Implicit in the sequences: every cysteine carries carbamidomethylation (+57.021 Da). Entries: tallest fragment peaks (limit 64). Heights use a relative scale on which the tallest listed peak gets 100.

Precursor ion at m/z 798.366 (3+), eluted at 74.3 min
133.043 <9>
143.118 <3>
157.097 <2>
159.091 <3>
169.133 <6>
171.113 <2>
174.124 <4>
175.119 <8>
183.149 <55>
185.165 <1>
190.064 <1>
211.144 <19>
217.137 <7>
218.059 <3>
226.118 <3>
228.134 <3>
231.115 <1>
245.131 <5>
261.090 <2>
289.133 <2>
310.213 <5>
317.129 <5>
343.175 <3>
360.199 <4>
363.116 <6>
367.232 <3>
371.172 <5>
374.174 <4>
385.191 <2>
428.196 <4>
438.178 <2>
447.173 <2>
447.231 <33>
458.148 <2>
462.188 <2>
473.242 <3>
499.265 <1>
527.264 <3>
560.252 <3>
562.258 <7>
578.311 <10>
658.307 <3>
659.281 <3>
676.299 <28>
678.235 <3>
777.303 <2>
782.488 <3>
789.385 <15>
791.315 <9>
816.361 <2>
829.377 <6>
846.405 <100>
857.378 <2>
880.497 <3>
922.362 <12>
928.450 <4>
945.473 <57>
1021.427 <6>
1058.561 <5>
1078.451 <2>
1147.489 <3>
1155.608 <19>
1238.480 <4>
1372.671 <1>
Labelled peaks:
| m/z | ion |
|---|---|
| 133.043 | Imm-C(cam) |
| 143.118 | internal GI-28 |
| 157.097 | internal VG |
| 159.091 | Imm-W |
| 171.113 | internal GI |
| 175.119 | y1 |
| 183.149 | internal PI-28 |
| 190.064 | internal GC-28 |
| 211.144 | internal PI |
| 217.137 | a2 |
| 218.059 | internal GC |
| 228.134 | internal IN |
| 231.115 | internal MV |
| 245.131 | b2 |
| 261.090 | internal ME |
| 310.213 | internal PIV |
| 317.129 | internal VGC |
| 343.175 | y4-17 |
| 360.199 | y4 |
| 363.116 | internal CAM |
| 367.232 | internal PIVG |
| 371.172 | internal CPI |
| 374.174 | b3 |
| 428.196 | internal GCPI |
| 447.173 | internal MEW |
| 447.231 | y5 |
| 462.188 | internal CAMV |
| 473.242 | y10^2 |
| 560.252 | b4 |
| 562.258 | y6 |
| 578.311 | y12^2 |
| 676.299 | y7 |
| 789.385 | y8 |
| 791.315 | b6 |
| 829.377 | y9-17 |
| 846.405 | y9 |
| 922.362 | b7 |
| 928.450 | y10-17 |
| 945.473 | y10 |
| 1021.427 | b8 |
| 1058.561 | y11 |
| 1078.451 | b9 |
| 1155.608 | y12 |
| 1238.480 | b10 |
| 1372.671 | y14 |
First choice: LMEWCAMVGCPIVGINDSGGAR 99%
PTMs: only the fixed ones
Molecular formula: C100H161N29O31S4
Calculated monoisotopic mass: 2392.0796 Da
Share of listed intensity explained: 91%
Bonds covered: 17 of 21
Protein: Biotin-dependent long chain acyl-coenzyme A carboxylase beta4 subunit (accD4, O53578)
Taxon: Mycobacterium tuberculosis
Neutral mass: 2392.076 Da

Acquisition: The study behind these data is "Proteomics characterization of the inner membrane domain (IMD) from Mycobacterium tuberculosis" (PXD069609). Sampled organism(s): Mycobacterium tuberculosis TBR27. Recorded for this sample: material: inner membrane domain fraction; medium: Middlebrook 7H9 with OADC. The proteins underwent trypsin digestion. The mass spectrometer used for acquisition was Q Exactive.